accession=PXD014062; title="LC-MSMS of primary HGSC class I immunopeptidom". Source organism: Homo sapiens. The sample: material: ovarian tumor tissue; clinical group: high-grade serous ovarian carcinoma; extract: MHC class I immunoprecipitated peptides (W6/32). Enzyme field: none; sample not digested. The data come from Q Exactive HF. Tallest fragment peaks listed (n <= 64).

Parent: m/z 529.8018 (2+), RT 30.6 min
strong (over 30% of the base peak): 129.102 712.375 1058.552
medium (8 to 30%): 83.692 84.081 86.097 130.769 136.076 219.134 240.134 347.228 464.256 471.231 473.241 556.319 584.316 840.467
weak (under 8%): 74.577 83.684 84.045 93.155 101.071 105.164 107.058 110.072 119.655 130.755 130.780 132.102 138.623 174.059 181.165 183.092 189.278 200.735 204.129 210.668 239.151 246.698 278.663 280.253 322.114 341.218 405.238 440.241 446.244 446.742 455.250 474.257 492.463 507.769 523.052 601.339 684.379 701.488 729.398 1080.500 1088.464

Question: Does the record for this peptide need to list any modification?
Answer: Negative.

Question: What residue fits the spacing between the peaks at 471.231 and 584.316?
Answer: Subtraction gives 113.085, which matches the residue mass of leucine or isoleucine (L/I) (113.084).

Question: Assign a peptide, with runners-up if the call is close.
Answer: ARENIQKSL
Probability correct: 99%

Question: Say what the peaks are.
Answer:
* 712.375 = b6
* 584.316 = b5
* 840.467 = b7
* 464.256 = b8 2+
* 556.319 = a5
* 86.097 = immonium L/I
* 347.228 = y3
* 84.081 = immonium K-NH3
* 219.134 = y2
* 471.231 = b4
* 684.379 = a6
* 101.071 = immonium Q
* 455.250 = b8-H2O 2+
* 132.102 = y1
* 84.045 = immonium E-H2O

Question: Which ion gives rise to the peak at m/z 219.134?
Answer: The peak at m/z 219.134 belongs to y2, i.e. the last 2 residues (SL), charge 1+.

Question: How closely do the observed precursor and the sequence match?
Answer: Against the calculated m/z of 529.8013, the error is +1.0 ppm.